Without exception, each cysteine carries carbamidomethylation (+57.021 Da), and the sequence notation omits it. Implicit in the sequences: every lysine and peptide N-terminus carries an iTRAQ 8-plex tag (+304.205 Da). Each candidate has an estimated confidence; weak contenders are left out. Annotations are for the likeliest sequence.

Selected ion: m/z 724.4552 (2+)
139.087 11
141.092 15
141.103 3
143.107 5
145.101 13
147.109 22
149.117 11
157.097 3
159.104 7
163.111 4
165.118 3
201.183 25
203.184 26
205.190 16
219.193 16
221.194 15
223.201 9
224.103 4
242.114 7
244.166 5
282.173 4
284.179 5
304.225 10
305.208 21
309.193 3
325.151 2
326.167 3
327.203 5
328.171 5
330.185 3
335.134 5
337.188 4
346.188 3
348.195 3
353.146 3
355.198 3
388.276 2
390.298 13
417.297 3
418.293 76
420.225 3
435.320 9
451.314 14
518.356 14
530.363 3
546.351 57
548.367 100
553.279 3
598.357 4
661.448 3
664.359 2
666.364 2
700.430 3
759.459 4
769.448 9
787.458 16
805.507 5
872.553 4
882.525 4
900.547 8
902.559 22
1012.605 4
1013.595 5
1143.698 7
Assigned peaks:
y2+	548.367
b1+	418.293
b2+	546.351
y6+	902.559
tag ion	305.208
b5+	787.458
a2+	518.356
y1+	451.314
a1+	390.298
b5-H2O+	769.448
b6+	900.547
int(PGS)	242.114
y7-NH3+	1013.595
y5+	805.507
int(PGS-H2O)	224.103
a5+	759.459
b6-H2O+	882.525
y7-H2O+	1012.605
y3+	661.448
b4+	700.430
int(PGSI)	355.198
Suggested sequence: LQPGSIPK
Reliability: firm, 99%
Alternative assignments: none found
Modified residues: only the fixed ones
Error: -4.2 ppm
Matched intensity: 56%
Bonds covered: 7 of 7
Observed mass: 1446.896 Da
Residues the ladder does not order: none

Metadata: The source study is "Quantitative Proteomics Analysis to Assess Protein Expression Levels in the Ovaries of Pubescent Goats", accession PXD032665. Sample organism: Capra hircus. Conditions of this sample: strain: Anhui white goat; material: ovary; itraq mix: prepubertal and pubertal ovaries. Digest: trypsin. Which instrument? Q Exactive HF.